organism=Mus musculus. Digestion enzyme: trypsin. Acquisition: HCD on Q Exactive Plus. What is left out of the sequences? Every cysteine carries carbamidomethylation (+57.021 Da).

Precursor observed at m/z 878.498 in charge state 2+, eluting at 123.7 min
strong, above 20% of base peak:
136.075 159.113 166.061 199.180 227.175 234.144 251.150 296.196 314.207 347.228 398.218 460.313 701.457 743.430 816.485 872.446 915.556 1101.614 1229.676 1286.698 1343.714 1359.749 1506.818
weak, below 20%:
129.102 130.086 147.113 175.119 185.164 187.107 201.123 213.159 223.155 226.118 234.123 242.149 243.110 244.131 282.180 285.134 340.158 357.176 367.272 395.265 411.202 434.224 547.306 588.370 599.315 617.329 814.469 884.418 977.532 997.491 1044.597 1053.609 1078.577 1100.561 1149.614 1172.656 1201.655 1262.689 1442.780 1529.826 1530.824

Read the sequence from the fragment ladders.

Precursor m/z = 878.498, charge = 2+, neutral mass = 1754.981 Da.

The y-ion series, read from the C-terminus, with a start of 19.018 (water plus a proton):
y1 147.113: +128.095 = K
y2 234.144: +87.031 = S
y3 347.228: +113.084 = L/I
y4 460.313: +113.085 = L/I
y5 588.370: +128.057 = Q
y6 701.457: +113.087 = L/I
y7 816.485: +115.028 = D
y8 915.556: +99.071 = V
y9 1044.597: +129.041 = E
y10 1101.614: +57.017 = G
y11 1172.656: +71.042 = A
y12 1229.676: +57.020 = G
y13 1286.698: +57.022 = G
y14 1343.714: +57.016 = G
y15 1442.780: +99.066 = V
y16 1529.826: +87.046 = S
Subtract the last y ion from the whole peptide (MH+): 226.16 = tentatively L/I + L/I

b ladder as read from the N-terminus, with a proton (1.007) as the base:
b2 227.175: +226.168 = tentatively L/I + L/I
b3 314.207: +87.032 = S

Reading, N- to C-terminus: [226.168]SVGGGAGEVDLQLLSK (unresolved stretches are given as masses). Any L could be I.

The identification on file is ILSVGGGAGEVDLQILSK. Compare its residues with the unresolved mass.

The gap of 226.168 is IL, calculated 226.168.
Peptide mass: 1754.978 Da (calculated).

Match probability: 0.99
Marked peaks: 129.102 -> y1-H2O, 130.086 -> y1-NH3, 147.113 -> y1, 159.113 -> int SV-CO, 187.107 -> int SV, 199.180 -> a2, 201.123 -> int LS, 226.118 -> int SVG-H2O, 227.175 -> b2, 234.144 -> y2, 242.149 -> int LQ, 243.110 -> int GGGA, 244.131 -> int SVG, 296.196 -> b3-H2O, 314.207 -> b3, 347.228 -> y3, 357.176 -> int DLQ, 395.265 -> b4-H2O, 460.313 -> y4, 588.370 -> y5, 701.457 -> y6, 816.485 -> y7, 915.556 -> y8, 1044.597 -> y9, 1101.614 -> y10, 1172.656 -> y11, 1229.676 -> y12, 1286.698 -> y13, 1343.714 -> y14, 1442.780 -> y15, 1529.826 -> y16, 1530.824 -> y16 isotope
Probable co-eluting peptide: IHFPLATYAPVISAEK (2+), giving 251.150 -> b2, 398.218 -> b3, 434.224 -> y4, 547.306 -> y5, 743.430 -> y7, 814.469 -> y8, 977.532 -> y9, 1078.577 -> y10, 1149.614 -> y11, 1359.749 -> y13, 1506.818 -> y14